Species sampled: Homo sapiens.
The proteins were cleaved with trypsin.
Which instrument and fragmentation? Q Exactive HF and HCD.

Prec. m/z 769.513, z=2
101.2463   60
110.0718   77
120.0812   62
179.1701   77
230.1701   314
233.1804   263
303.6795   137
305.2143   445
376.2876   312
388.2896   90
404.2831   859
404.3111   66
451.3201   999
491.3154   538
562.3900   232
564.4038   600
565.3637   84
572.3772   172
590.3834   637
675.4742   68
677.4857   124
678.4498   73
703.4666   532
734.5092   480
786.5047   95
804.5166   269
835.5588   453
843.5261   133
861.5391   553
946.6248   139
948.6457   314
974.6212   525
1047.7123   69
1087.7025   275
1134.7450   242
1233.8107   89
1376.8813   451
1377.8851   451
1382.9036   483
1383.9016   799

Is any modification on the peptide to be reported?
Yes. What should be reported: a TMTpro tag on the N-terminus and a TMTpro tag on K9.

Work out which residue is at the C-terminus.
Lysine [K].

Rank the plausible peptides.
[TMTpro]-VSVLTGIIK[TMTpro] (prob. 99%)

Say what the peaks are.
305.2143,cleaved tag
376.2876,a1
404.2831,b1
451.3201,y1
491.3154,b2
562.3900,a3
564.4038,y2
572.3772,b3-H2O
590.3834,b3
675.4742,a4
677.4857,y3
703.4666,b4
734.5092,y4
786.5047,b5-H2O
804.5166,b5
835.5588,y5
843.5261,b6-H2O
861.5391,b6
946.6248,a7
948.6457,y6
974.6212,b7
1047.7123,y7
1087.7025,b8
1134.7450,y8